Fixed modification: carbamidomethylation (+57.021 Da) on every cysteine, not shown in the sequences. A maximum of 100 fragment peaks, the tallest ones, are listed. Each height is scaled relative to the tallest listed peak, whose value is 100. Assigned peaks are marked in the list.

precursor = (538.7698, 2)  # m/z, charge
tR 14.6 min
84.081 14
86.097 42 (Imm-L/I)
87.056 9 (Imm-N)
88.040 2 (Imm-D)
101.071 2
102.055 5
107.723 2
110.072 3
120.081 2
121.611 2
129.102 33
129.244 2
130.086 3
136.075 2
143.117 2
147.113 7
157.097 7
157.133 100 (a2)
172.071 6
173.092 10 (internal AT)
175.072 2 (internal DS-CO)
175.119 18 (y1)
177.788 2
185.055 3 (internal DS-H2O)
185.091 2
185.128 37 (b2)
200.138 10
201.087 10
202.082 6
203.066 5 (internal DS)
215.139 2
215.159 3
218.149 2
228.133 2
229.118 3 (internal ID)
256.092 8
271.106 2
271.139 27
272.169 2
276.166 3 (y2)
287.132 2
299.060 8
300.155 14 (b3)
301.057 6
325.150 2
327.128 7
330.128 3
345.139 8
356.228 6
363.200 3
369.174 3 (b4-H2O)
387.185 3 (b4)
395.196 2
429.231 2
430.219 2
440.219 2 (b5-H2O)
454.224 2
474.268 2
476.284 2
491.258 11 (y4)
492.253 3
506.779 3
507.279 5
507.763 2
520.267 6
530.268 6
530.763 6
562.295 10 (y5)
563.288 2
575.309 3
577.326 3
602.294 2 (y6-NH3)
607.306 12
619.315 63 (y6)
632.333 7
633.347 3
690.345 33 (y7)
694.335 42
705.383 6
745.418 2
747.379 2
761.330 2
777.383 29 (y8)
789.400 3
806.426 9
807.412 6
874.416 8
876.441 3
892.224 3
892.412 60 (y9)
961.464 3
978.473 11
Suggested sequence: AIDSAGATNTR (99%)
Chemical formula: C42H73N15O18; Calculated monoisotopic mass: 1075.5258 Da; Error: -0.7 ppm; Taxon: Nasonia vitripennis; Order taken from the database: A1-I2, T8-N9

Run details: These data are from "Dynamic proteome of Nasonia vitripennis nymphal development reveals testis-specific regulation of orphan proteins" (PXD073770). Organism(s): Nasonia vitripennis. Proteins were digested with trypsin. Mass spectrometer used: Q Exactive HF.